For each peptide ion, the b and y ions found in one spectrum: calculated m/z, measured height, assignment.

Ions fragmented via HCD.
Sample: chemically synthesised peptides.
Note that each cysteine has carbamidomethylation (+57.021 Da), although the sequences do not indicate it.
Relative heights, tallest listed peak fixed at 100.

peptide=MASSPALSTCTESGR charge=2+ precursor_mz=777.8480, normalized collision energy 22
(203.08,12) "b2";(290.12,8) "b3";(319.17,6) "y3";(377.15,19) "b4"
(448.22,4) "y4";(545.24,6) "b6";(549.26,6) "y5";(589.78,83) "y11(2+)"
(633.29,29) "y12(2+)";(658.32,17) "b7";(676.81,83) "y13(2+)";(709.29,12) "y6"
(712.33,10) "y14(2+)";(745.35,6) "b8";(810.34,23) "y7";(897.37,79) "y8"
(1010.46,25) "y9";(1081.49,12) "y10";(1178.55,100) "y11";(1236.52,4) "b12"
(1265.58,12) "y12";(1352.61,12) "y13"

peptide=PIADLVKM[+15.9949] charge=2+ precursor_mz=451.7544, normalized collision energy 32
(166.05,87) "y1";(211.14,46) "b2";(282.18,14) "b3";(294.15,100) "y2"
(393.22,21) "y3";(397.21,34) "b4";(506.30,16) "y4";(510.29,24) "b5"
(609.36,4) "b6";(621.33,17) "y5";(692.36,67) "y6";(805.45,22) "y7"

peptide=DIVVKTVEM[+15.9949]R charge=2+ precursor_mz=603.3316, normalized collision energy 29
(175.12,9) "y1";(229.12,80) "b2";(322.15,20) "y2";(328.19,100) "b3"
(390.21,23) "y6(2+)";(427.26,22) "b4";(439.74,35) "y7(2+)";(451.20,8) "y3"
(489.28,65) "y8(2+)";(545.82,22) "y9(2+)";(550.27,16) "y4";(651.31,77) "y5"
(656.40,8) "b6";(779.41,76) "y6";(878.48,52) "y7";(884.51,8) "b8"
(977.54,17) "y8";(1031.54,1) "b9"

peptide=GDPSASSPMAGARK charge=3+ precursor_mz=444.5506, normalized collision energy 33
(147.11,6) "y1";(173.06,18) "b2";(216.14,7) "y4(2+)";(251.66,15) "y5(2+)"
(270.11,2) "b3";(303.21,2) "y2";(317.18,2) "y6(2+)";(365.71,48) "y7(2+)"
(374.25,3) "y3";(409.22,16) "y8(2+)";(431.27,60) "y4";(452.74,15) "y9(2+)"
(488.26,16) "y10(2+)";(502.31,100) "y5";(531.77,35) "y11(2+)";(580.30,15) "y12(2+)"
(633.35,26) "y6";(730.40,51) "y7";(817.43,13) "y8";(904.47,14) "y9"
(975.50,7) "y10";(1062.54,8) "y11"

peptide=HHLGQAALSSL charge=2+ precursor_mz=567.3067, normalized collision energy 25
(132.10,19) "y1";(219.13,64) "y2";(275.13,8) "b2";(306.17,45) "y3"
(322.67,18) "b6(2+)";(358.19,60) "b7(2+)";(414.73,55) "b8(2+)";(419.25,10) "y4"
(458.24,51) "b9(2+)";(490.29,6) "y5";(501.76,23) "b10(2+)";(573.29,8) "b5"
(644.33,17) "b6";(715.36,70) "b7";(828.45,100) "b8";(915.48,45) "b9"
(1002.51,11) "b10"